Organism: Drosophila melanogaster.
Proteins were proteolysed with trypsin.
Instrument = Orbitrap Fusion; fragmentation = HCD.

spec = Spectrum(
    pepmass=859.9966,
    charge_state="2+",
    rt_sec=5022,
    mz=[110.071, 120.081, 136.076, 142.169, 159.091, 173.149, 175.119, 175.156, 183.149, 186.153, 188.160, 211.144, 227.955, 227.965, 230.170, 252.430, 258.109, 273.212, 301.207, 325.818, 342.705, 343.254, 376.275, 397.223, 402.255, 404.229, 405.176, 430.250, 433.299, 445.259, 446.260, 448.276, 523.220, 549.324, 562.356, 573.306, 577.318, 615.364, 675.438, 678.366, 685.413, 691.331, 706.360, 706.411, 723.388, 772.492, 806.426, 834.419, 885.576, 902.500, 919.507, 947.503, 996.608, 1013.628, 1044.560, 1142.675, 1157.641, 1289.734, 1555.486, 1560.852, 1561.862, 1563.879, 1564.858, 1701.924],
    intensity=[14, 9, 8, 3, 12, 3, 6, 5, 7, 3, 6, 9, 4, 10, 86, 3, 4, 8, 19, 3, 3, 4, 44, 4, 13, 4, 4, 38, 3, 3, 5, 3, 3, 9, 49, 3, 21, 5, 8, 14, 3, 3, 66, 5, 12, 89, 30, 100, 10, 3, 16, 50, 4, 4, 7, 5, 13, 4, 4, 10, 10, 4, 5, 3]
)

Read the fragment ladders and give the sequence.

The precursor ion at m/z 859.9966 carries charge 2+, so its neutral mass is 1717.979 Da.

Start at 19.018 (water plus a proton) and follow the y series from the C-terminus:
y1 376.275: +357.257 = K(+229.16)
y2 562.356: +186.081 = W
y3 675.438: +113.082 = L/I
y4 772.492: +97.054 = P
y5 885.576: +113.084 = L/I
y6 1013.628: +128.052 = Q
y7 1142.675: +129.047 = E
y8 1289.734: +147.059 = F
Going from the last y ion to the whole peptide (MH+): 429.25 = a mass that would fit A + E, after taking off the terminal +229.16

b ladder, read from the N-terminal end, beginning with a proton (1.007):
b1 301.207: +300.200 = A with the terminal +229.16
b2 430.250: +129.043 = E
b3 577.318: +147.068 = F
b4 706.360: +129.042 = E
b5 834.419: +128.059 = Q
b6 947.503: +113.084 = L/I
b7 1044.560: +97.057 = P
b8 1157.641: +113.081 = L/I
From the last b ion up to MH+ less water: 543.33 = a mass that would fit K(+229.16) + W

[TMT6plex]-AEFEQLPIWK[TMT6plex], calculated mass 1717.981 Da, is the peptide that was matched. Caveat: nothing in these steps tells L from I.

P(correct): 0.99
Interpreted peaks: 376.28 is y(1), 562.36 is y(2), 675.44 is y(3), 772.49 is y(4), 885.58 is y(5), 1013.63 is y(6), 1142.68 is y(7), 1289.73 is y(8), 301.21 is b(1), 430.25 is b(2), 577.32 is b(3), 706.36 is b(4), 834.42 is b(5), 947.50 is b(6), 1044.56 is b(7), 1157.64 is b(8), 996.61 is y(6)-NH3, 273.21 is a(1), 402.26 is a(2), 549.32 is a(3), 678.37 is a(4), 806.43 is a(5), 919.51 is a(6), 183.15 is internal LP-CO, 211.14 is internal LP, 258.11 is internal EQ, 397.22 is internal PIW, 405.18 is internal FEQ, 120.08 is immonium F, 159.09 is immonium W, 230.17 is intact tag